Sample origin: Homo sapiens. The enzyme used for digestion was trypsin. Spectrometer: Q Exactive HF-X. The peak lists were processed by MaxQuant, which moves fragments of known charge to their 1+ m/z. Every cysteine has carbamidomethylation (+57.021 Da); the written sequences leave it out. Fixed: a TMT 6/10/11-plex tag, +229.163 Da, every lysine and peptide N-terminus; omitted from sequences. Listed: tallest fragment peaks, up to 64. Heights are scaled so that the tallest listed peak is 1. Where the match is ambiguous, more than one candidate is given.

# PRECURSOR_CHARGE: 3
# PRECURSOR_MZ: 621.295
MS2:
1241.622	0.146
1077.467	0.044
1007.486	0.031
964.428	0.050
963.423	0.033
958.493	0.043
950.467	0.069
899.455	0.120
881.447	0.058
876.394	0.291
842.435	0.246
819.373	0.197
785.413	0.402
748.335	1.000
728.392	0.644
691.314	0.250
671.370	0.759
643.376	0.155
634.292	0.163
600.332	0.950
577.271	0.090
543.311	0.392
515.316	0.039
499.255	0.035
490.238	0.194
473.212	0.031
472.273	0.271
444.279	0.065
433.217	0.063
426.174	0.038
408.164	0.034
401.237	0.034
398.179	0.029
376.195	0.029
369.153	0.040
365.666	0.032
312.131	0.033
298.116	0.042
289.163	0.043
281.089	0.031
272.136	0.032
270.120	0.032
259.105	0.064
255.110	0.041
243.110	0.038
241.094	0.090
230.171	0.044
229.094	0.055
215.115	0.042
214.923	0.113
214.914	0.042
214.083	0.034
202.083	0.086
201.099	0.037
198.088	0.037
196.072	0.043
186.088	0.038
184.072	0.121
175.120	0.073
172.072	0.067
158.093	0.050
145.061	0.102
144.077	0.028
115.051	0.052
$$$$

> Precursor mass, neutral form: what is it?
Taking the proton mass 1.00728 off the m/z and then multiplying by 3 gives 1860.863 Da.

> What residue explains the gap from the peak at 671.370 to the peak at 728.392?
The observed gap, 57.022, agrees with the residue mass of glycine (G), 57.021.

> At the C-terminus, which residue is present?
Arginine [R].

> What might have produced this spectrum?
GGGAAGAGGGGSGAGGGSGGSGGR, 0.99

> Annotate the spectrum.
748.335 is y10, 600.332 is b6, 671.370 is b7, 728.392 is b8, 785.413 is b9, 543.311 is b5, 876.394 is y12, 472.273 is b4, 691.314 is y9, 842.435 is b10, 819.373 is y11, 490.238 is y6, 634.292 is y8, 643.376 is a7, 184.072 is internal GGS-H2O, 899.455 is b11, 145.061 is internal GS, 577.271 is y7, 202.083 is internal GGS, 175.120 is y1, 172.072 is internal GGG, 444.279 is a4, 259.105 is internal GGGS, 433.217 is y5, 881.447 is b11-H2O, 229.094 is internal GGGG, 115.051 is internal GG, 158.093 is y1-NH3, 230.171 is cleaved tag, 1077.467 is y15, 289.163 is y3, 215.115 is y2-NH3, 515.316 is a5, 243.110 is internal GAGG, 186.088 is internal GGA, 401.237 is b3, 963.423 is y13, 272.136 is y3-NH3, 365.666 is y10-H2O++, 473.212 is y6-NH3, 376.195 is y4